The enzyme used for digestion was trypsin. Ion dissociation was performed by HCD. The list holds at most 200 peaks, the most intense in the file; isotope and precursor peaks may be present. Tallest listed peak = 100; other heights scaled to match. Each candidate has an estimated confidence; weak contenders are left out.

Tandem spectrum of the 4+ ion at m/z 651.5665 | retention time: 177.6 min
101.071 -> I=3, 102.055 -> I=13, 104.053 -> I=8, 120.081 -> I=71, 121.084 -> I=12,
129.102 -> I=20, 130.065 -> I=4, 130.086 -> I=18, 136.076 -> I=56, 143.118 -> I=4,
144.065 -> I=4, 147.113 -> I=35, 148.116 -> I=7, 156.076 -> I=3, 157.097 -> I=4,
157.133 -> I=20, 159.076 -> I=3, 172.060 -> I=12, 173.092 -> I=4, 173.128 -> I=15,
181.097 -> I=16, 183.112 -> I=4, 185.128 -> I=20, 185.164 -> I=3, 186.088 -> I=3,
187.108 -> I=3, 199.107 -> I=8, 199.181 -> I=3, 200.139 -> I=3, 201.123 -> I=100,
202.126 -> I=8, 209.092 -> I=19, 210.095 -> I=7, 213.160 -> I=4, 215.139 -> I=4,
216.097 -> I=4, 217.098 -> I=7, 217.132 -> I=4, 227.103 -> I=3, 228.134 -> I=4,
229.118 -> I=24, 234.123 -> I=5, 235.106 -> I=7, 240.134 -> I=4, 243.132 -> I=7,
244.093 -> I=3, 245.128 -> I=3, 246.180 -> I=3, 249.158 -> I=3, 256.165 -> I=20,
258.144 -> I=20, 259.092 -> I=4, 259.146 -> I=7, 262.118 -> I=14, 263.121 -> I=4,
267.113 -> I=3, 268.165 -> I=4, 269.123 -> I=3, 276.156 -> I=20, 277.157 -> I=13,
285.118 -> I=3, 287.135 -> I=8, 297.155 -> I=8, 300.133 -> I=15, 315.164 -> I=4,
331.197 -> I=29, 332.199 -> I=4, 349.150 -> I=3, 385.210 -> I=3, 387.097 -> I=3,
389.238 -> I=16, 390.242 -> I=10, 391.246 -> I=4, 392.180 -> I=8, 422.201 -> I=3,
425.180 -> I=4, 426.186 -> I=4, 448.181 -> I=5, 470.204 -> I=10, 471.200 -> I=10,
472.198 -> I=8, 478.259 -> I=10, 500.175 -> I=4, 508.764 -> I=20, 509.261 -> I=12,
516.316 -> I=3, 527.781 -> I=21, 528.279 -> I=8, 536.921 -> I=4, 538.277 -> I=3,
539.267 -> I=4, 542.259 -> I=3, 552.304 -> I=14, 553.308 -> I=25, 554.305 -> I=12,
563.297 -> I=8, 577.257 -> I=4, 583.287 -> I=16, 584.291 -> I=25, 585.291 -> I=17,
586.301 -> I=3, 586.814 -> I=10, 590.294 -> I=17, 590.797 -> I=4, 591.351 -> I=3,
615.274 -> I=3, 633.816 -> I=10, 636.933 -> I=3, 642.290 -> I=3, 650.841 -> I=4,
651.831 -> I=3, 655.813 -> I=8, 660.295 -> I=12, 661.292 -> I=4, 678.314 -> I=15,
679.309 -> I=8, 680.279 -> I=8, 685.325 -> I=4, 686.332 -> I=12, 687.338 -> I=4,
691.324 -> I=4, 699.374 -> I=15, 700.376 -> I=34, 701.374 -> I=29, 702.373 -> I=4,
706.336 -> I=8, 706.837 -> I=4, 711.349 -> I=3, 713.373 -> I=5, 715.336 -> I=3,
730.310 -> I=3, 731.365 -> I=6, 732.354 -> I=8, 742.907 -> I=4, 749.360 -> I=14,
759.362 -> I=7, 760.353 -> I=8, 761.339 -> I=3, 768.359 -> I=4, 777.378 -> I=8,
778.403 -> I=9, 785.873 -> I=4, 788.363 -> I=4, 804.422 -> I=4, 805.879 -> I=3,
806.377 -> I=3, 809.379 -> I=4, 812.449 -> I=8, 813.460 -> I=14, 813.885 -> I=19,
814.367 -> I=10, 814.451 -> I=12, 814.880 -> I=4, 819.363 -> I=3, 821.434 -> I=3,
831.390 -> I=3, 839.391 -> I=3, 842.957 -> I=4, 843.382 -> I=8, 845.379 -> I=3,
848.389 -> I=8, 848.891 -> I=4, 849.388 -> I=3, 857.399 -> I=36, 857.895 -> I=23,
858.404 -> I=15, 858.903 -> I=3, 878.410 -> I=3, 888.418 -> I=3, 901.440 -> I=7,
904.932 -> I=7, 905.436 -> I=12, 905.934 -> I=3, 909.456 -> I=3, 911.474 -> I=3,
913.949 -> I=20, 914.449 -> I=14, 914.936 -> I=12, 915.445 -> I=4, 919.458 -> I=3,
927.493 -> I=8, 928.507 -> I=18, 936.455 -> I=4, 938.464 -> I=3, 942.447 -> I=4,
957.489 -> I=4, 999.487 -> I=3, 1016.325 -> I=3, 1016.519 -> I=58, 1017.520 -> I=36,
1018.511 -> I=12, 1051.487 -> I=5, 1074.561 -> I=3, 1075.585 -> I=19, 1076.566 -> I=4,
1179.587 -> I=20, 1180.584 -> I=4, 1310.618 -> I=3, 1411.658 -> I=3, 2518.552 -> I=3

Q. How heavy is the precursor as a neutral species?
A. The neutral mass is 2602.237 Da, from (m/z − 1.00728) × 4.

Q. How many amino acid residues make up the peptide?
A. 24 residues.

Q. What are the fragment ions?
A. a2 = 201.123, y9 = 1016.519, imm. Y = 136.076, y9 iso1 = 1017.520, y16++ = 857.399, y1 = 147.113, b2 = 229.118, y16++ iso1 = 857.895, y2 = 276.156, y2-H2O = 258.144, y9++ = 508.764, IA-CO internal = 157.133, IA internal = 185.128, y1-H2O = 129.102, y10 = 1179.587, y17++ = 913.949, y15++ = 813.885, y1-NH3 = 130.086, y10++ = 590.294, b6 = 678.314, y16++ iso2 = 858.404, y6 = 749.360, y17++ iso1 = 914.449, y17-NH3++ = 905.436, y9++ iso1 = 509.261, b6-H2O = 660.295, y16-H2O++ = 848.389, b3 = 392.180, y4 = 563.297, b7-NH3 = 760.353, a2 iso1 = 202.126, b7 = 777.378, ANT internal = 287.135, imm. M = 104.053, y11++ = 655.813, NTV-H2O internal = 297.155, y12++ = 706.336, y17-H2O++ = 904.932, YA internal = 235.106, y2-H2O iso1 = 259.146, b7-H2O = 759.362, y1 iso1 = 148.116, y12++ iso1 = 706.837, y10++ iso1 = 590.797, y10 iso1 = 1180.584, VL internal = 213.160, NT internal = 216.097, b5 = 577.257, b6-H2O iso1 = 661.292, PGI internal = 268.165, y16-H2O++ iso1 = 848.891, NTV internal = 315.164, y16++ iso3 = 858.903, y9-NH3 = 999.487, VL-CO internal = 185.164, AN internal = 186.088, y17-NH3++ iso1 = 905.934, ANT-H2O internal = 269.123, y8 = 919.458, YAN internal = 349.150, y16-H2O++ iso2 = 849.388, GT internal = 159.076, y11 = 1310.618, y12 = 1411.658

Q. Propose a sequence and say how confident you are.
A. DLYANTVLSGGTTMYPGIADRMQ(+0.98)K
P(correct): 0.99
Alternative assignments: none found